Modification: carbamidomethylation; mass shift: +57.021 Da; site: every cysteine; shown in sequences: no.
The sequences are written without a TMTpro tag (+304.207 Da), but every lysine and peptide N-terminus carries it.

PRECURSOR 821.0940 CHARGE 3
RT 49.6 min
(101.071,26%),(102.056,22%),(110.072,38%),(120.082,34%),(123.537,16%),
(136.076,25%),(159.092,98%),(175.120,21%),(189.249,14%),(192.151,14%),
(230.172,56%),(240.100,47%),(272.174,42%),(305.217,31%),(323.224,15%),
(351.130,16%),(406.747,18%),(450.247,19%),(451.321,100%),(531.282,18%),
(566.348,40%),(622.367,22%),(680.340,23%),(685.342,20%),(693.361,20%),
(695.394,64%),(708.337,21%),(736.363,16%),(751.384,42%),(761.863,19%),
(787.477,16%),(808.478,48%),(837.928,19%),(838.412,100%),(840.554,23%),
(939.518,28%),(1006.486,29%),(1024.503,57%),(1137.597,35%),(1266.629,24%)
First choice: TSEESWIEQQMLEDK, 90%
Modifications: only the fixed ones
Chemical formula: C94[13C]14H171N21[15N]4O37S
Precursor mass error: +10.6 ppm
Intensity explained: 56%
Bond coverage: 10 of 14
Protein: OTU domain-containing protein 5 (Otud5, Q3U2S4)
Residues: 366-380
Observed mass: 2460.260 Da
Residues the ladder does not order: T1-E4
What each peak is:
(101.071,26%) [imm(Q)],(102.056,22%) [imm(E)],(110.072,38%) [unknown],(120.082,34%) [unknown],(123.537,16%) [unknown],
(136.076,25%) [unknown],(159.092,98%) [imm(W)],(175.120,21%) [unknown],(189.249,14%) [unknown],(192.151,14%) [unknown],
(230.172,56%) [unknown],(240.100,47%) [unknown],(272.174,42%) [unknown],(305.217,31%) [intact tag],(323.224,15%) [unknown],
(351.130,16%) [unknown],(406.747,18%) [unknown],(450.247,19%) [unknown],(451.321,100%) [y1],(531.282,18%) [unknown],
(566.348,40%) [y2],(622.367,22%) [unknown],(680.340,23%) [unknown],(685.342,20%) [unknown],(693.361,20%) [unknown],
(695.394,64%) [y3],(708.337,21%) [unknown],(736.363,16%) [unknown],(751.384,42%) [b4],(761.863,19%) [unknown],
(787.477,16%) [unknown],(808.478,48%) [y4],(837.928,19%) [unknown],(838.412,100%) [b5],(840.554,23%) [unknown],
(939.518,28%) [y5],(1006.486,29%) [b6-H2O],(1024.503,57%) [b6],(1137.597,35%) [b7],(1266.629,24%) [b8]

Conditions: The specimen is from Mus musculus. Experimental condition: material: medial prefrontal cortex. Digestion protease: trypsin. Instrument of acquisition: Orbitrap Fusion Lumos.